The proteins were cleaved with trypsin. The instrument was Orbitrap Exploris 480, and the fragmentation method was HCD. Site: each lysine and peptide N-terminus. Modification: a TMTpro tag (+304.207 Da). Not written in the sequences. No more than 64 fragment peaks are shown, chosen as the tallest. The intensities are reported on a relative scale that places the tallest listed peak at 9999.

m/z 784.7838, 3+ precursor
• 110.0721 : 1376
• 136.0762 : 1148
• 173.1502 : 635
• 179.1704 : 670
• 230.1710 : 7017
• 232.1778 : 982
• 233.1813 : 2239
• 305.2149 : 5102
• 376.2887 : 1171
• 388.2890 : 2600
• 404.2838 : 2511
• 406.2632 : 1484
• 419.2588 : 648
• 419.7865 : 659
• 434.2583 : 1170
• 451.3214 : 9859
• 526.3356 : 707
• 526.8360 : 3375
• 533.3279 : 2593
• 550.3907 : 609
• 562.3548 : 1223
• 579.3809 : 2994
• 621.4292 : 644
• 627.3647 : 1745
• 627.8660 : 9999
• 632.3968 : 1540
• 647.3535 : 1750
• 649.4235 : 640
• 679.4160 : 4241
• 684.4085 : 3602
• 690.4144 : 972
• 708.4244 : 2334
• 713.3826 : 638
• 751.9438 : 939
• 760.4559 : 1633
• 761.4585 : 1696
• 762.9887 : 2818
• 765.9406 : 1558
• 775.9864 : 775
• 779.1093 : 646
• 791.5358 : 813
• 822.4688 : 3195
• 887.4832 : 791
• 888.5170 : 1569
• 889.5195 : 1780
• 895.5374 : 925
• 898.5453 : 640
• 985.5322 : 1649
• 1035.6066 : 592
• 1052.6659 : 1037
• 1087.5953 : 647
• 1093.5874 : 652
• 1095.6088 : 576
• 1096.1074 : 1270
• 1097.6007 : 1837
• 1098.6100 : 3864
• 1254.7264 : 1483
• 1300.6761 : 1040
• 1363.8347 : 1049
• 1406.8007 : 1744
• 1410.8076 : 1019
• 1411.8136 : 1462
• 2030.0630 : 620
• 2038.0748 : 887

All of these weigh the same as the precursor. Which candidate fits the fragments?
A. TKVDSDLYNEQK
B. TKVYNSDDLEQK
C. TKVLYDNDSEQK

Answer: A (TKVDSDLYNEQK).

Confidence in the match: near certain
Fragment annotation: [(136.0762, "immonium Y"), (305.2149, "tag ion"), (406.2632, "b1+"), (419.7865, "b2++"), (451.3214, "y1+"), (526.8360, "b4++"), (562.3548, "y2-NH3+"), (579.3809, "y2+"), (627.8660, "b6++"), (684.4085, "b7++"), (690.4144, "y3-H2O+"), (708.4244, "y3+"), (765.9406, "b8++"), (779.1093, "p-NH3+++"), (822.4688, "y4+"), (887.4832, "b10++"), (985.5322, "y5+"), (1052.6659, "b4+"), (1098.6100, "y6+"), (1254.7264, "b6+"), (1300.6761, "y8+")]
Apparently also in the isolation window: VEVQQPMK [z=2] - b2+ 533.3279, b3+ 632.3968, y3+ 679.4160, b4+ 760.4559, b5+ 888.5170